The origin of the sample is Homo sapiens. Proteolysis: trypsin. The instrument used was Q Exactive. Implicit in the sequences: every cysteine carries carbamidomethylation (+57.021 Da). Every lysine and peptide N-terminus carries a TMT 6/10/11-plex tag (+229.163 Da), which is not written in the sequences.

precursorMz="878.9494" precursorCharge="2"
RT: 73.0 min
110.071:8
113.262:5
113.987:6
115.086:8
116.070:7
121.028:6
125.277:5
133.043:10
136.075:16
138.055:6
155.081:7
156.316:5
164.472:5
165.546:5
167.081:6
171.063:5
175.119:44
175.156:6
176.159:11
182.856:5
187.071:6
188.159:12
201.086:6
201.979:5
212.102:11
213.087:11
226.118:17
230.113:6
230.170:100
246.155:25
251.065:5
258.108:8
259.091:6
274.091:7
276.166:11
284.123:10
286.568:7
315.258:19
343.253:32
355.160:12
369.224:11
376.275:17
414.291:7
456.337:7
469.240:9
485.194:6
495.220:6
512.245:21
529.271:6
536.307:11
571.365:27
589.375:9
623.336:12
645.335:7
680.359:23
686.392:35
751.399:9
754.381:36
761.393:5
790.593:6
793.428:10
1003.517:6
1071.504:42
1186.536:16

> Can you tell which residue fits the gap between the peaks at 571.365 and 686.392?
For a gap of 115.027, the match is asparagine (N) with deamidation, with residue mass 115.027.

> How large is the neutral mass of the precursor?
Neutral mass: 1755.884 Da; formula: (m/z − 1.00728) × 2.

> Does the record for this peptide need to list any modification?
Yes: deamidation on N4.

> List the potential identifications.
#1 ILDN[Deamidated]TSEPQPGEAR (near certain)

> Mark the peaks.
intact tag 230.170
y1 175.119
y10 1071.504
y7 754.381
b4 686.392
b1 343.253
b3 571.365
y2 246.155
y5-NH3 512.245
a1 315.258
y11 1186.536
internal EPQ 355.160
internal PGE 284.123
internal GEA 258.108
b2 456.337
b7 1003.517
y5 529.271